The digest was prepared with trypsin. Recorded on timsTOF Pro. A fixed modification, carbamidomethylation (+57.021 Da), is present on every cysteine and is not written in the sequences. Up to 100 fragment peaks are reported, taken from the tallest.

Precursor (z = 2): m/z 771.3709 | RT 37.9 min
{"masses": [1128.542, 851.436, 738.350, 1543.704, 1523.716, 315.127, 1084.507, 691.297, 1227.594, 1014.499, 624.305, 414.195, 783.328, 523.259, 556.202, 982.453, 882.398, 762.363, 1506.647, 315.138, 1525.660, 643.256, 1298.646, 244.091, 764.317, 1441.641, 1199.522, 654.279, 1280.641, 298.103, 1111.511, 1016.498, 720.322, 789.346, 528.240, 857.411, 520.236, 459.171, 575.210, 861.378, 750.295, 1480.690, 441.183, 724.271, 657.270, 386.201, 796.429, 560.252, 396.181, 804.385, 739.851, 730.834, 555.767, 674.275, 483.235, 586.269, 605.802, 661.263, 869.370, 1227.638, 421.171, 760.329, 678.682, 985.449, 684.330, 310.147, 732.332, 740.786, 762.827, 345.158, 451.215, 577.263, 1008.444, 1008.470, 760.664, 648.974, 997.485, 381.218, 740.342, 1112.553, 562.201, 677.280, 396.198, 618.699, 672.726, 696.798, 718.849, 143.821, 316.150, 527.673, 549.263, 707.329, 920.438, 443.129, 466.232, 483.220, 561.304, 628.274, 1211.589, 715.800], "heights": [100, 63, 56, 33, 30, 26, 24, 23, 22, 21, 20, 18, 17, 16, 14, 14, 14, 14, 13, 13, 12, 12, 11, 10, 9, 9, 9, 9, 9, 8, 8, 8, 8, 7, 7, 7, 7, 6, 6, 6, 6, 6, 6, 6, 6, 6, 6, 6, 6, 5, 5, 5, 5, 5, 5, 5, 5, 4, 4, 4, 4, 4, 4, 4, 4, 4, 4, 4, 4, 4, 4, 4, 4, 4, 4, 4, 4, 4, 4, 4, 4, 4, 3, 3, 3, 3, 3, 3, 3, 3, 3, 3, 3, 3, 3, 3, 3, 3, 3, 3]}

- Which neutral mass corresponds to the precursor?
  1540.727 Da, which is the difference m/z − 1.00728 multiplied by 2.

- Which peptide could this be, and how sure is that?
  NEAVNYINTGYQR
How sure: very high

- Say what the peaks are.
  b2 at 244.091, b3-17 at 298.103, b3 at 315.127, a4 at 386.201, b4-18 at 396.181, b4 at 414.195, y3 at 466.232, y4 at 523.259, b5 at 528.240, y9-18^2+ at 555.767, y10-17^2+ at 605.802, y5 at 624.305, b6-17 at 674.275, b6 at 691.297, y6 at 738.350, precursor-18^2+ at 762.363, b7 at 804.385, y7 at 851.436, y8-17 at 997.485, y8 at 1014.499, y9-17 at 1111.511, y9 at 1128.542, y10 at 1227.594, y11-18 at 1280.641, y11 at 1298.646
Probable second peptide in the scan: VDEDTTVQVDM(ox)M(ox)K, charge 2, m/z 771.84; its peaks: y3 at 441.183, b4 at 459.171, b6 at 661.263, b7 at 760.329, y6 at 783.328, y7 at 882.398, y10 at 1199.522